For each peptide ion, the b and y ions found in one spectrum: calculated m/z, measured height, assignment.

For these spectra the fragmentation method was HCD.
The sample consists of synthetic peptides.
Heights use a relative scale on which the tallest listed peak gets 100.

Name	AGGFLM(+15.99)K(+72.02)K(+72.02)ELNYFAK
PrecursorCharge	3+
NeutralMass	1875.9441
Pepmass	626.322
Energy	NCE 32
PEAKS
129.066 (52) [b2]
147.113 (100) [y1]
183.113 (11) [y3++]
186.087 (31) [b3]
218.150 (71) [y2]
333.156 (21) [b4]
365.218 (31) [y3]
378.208 (1) [y6++]
446.240 (18) [b5]
497.257 (18) [b8++]
528.282 (36) [y4]
593.275 (16) [b6]
642.325 (51) [y5]
642.845 (7) [y9++]
716.363 (7) [y10++]
755.409 (77) [y6]
756.874 (4) [b12++]
793.391 (23) [b7]
830.408 (1) [b13++]
884.451 (69) [y7]
993.507 (3) [b8]
1084.567 (23) [y8]
1122.550 (6) [b9]
1284.683 (5) [y9]
1544.803 (1) [y11]

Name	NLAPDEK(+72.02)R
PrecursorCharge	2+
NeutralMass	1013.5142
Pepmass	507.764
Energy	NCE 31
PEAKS
175.119 (14) [y1]
228.134 (100) [b2]
299.171 (71) [b3]
504.278 (5) [y3]
511.251 (6) [b5]
619.305 (6) [y4]
640.294 (4) [b6]
716.357 (16) [y5]
787.394 (24) [y6]
840.410 (1) [b7]
900.479 (2) [y7]

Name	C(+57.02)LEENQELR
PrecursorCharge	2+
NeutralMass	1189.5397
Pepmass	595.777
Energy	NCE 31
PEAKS
175.119 (76) [y1]
274.122 (41) [b2]
288.203 (19) [y2]
403.165 (25) [b3]
417.246 (12) [y3]
459.220 (1) [y7++]
515.762 (2) [y8++]
532.207 (5) [b4]
545.304 (11) [y4]
646.250 (1) [b5]
659.347 (23) [y5]
788.390 (46) [y6]
917.432 (100) [y7]
1016.435 (1) [b8]
1030.516 (8) [y8]

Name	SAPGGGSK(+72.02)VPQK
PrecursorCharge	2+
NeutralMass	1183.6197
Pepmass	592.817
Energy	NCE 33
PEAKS
147.113 (4) [y1]
159.076 (3) [b2]
256.129 (1) [b3]
275.171 (2) [y2]
313.151 (1) [b4]
370.172 (1) [b5]
372.224 (50) [y3]
379.724 (1) [y6++]
408.235 (1) [y7++]
427.194 (1) [b6]
436.745 (1) [y8++]
465.256 (1) [y9++]
471.293 (5) [y4]
513.783 (100) [y10++]
549.301 (1) [y11++]
671.409 (3) [y5]
714.342 (1) [b8]
758.441 (3) [y6]
813.410 (1) [b9]
815.462 (5) [y7]
872.484 (16) [y8]
929.505 (38) [y9]
1026.558 (7) [y10]

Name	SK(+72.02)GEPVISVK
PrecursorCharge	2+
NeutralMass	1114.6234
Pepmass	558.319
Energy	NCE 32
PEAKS
147.113 (27) [y1]
246.181 (5) [y2]
286.140 (6) [b5++]
288.155 (47) [b2]
321.713 (1) [y6++]
333.213 (24) [y3]
345.177 (20) [b3]
414.745 (1) [y8++]
446.297 (13) [y4]
474.219 (7) [b4]
514.803 (11) [y9++]
545.366 (3) [y5]
571.272 (2) [b5]
642.419 (46) [y6]
670.341 (3) [b6]
771.461 (8) [y7]
783.425 (1) [b7]
828.483 (100) [y8]
870.457 (1) [b8]
1028.599 (1) [y9]

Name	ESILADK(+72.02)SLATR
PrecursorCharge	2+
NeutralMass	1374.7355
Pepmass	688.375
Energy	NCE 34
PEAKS
175.119 (11) [y1]
217.082 (16) [b2]
276.167 (8) [y2]
330.166 (15) [b3]
347.204 (11) [y3]
374.222 (1) [y6++]
431.735 (2) [y7++]
443.250 (2) [b4]
460.288 (7) [y4]
467.254 (2) [y8++]
514.287 (1) [b5]
523.796 (2) [y9++]
547.320 (21) [y5]
629.314 (1) [b6]
747.436 (35) [y6]
862.463 (56) [y7]
916.462 (2) [b8]
933.500 (100) [y8]
1046.584 (56) [y9]
1100.583 (1) [b10]
1159.668 (6) [y10]
1246.700 (1) [y11]

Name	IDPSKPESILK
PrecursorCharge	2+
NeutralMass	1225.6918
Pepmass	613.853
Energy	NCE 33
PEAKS
147.113 (18) [y1]
229.118 (12) [b2]
260.197 (10) [y2]
295.181 (2) [y5++]
326.171 (1) [b3]
343.708 (1) [y6++]
373.281 (1) [y3]
407.755 (7) [y7++]
413.203 (1) [b4]
451.271 (5) [y8++]
460.313 (5) [y4]
499.798 (100) [y9++]
541.298 (1) [b5]
557.311 (15) [y10++]
589.356 (1) [y5]
686.408 (59) [y6]
814.503 (11) [y7]
854.425 (3) [b8]
901.535 (19) [y8]
998.588 (31) [y9]
1080.594 (1) [b10]
1113.615 (3) [y10]

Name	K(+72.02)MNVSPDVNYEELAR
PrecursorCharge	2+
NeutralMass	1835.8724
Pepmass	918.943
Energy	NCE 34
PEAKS
175.119 (14) [y1]
246.156 (3) [y2]
332.164 (30) [b2]
359.240 (8) [y3]
446.207 (58) [b3]
488.283 (8) [y4]
545.275 (13) [b4]
603.293 (2) [y10++]
617.325 (5) [y5]
632.307 (4) [b5]
646.810 (1) [y11++]
780.389 (6) [y6]
894.432 (13) [y7]
993.500 (31) [y8]
1057.498 (2) [b9]
1108.527 (9) [y9]
1205.580 (100) [y10]
1292.612 (75) [y11]
1391.680 (19) [y12]
1505.723 (26) [y13]
1636.764 (5) [y14]

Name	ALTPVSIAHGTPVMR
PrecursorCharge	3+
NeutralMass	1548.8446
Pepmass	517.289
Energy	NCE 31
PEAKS
175.119 (100) [y1]
185.128 (87) [b2]
251.644 (10) [y4++]
286.176 (27) [b3]
306.159 (4) [y2]
399.208 (43) [y7++]
434.727 (13) [y8++]
491.269 (4) [y9++]
502.281 (35) [y4]
534.785 (50) [y10++]
569.329 (3) [b6]
584.319 (41) [y11++]
603.328 (16) [y5]
632.845 (73) [y12++]
660.350 (59) [y6]
682.413 (2) [b7]
683.369 (32) [y13++]
797.409 (37) [y7]
868.446 (25) [y8]
981.530 (11) [y9]
1068.562 (12) [y10]
1145.631 (1) [b12]
1167.630 (1) [y11]
1264.683 (1) [y12]